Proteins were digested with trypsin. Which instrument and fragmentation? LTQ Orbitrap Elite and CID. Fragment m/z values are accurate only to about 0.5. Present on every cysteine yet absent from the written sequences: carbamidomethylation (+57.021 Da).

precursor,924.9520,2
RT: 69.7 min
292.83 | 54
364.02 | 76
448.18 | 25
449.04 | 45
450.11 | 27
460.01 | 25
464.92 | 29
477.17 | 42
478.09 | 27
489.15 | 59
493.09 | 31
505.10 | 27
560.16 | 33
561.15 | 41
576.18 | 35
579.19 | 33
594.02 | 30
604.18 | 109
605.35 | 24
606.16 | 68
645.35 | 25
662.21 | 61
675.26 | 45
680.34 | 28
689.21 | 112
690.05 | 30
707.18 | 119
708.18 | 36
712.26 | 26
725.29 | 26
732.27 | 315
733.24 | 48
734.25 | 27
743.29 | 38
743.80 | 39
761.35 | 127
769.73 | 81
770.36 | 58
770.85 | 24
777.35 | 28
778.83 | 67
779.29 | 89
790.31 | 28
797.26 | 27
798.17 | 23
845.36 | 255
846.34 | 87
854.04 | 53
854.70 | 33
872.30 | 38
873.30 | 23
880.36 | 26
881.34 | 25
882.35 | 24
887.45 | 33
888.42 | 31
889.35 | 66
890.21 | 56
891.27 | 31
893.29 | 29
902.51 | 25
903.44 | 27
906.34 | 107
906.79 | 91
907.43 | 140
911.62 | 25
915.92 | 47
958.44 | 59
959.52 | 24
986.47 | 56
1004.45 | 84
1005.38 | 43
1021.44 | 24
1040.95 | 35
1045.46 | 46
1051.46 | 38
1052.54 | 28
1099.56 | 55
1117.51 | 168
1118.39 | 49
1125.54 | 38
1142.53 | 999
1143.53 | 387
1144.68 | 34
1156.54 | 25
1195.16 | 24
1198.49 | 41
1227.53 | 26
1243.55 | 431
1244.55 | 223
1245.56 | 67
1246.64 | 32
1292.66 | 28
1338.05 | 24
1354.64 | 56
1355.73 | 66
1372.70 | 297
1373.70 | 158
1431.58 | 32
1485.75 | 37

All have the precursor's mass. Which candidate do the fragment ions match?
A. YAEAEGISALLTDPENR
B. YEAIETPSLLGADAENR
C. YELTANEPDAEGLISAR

YEAIETPSLLGADAENR, candidate B. How many b and y ions does each candidate match? 8 for A, 23 for B and 3 for C.

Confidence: confident
Labelled peaks: 364.02 b3, 477.17 b4, 489.15 y4, 604.18 y5, 605.35 y5 iso1, 606.16 b5, 675.26 y6, 689.21 b6-H2O, 690.05 b6-H2O iso1, 707.18 b6, 708.18 b6 iso1, 732.27 y7, 733.24 y7 iso1, 779.29 y15²⁺, 845.36 y8, 846.34 y8 iso1, 958.44 y9, 959.52 y9 iso1, 986.47 b9-H2O, 1004.45 b9, 1005.38 b9 iso1, 1045.46 y10, 1099.56 b10-H2O, 1117.51 b10, 1118.39 b10 iso1, 1125.54 y11-NH3, 1142.53 y11, 1143.53 y11 iso1, 1156.54 b11-H2O, 1227.53 b12-H2O, 1243.55 y12, 1244.55 y12 iso1, 1354.64 y13-H2O, 1372.70 y13, 1373.70 y13 iso1, 1431.58 b14, 1485.75 y14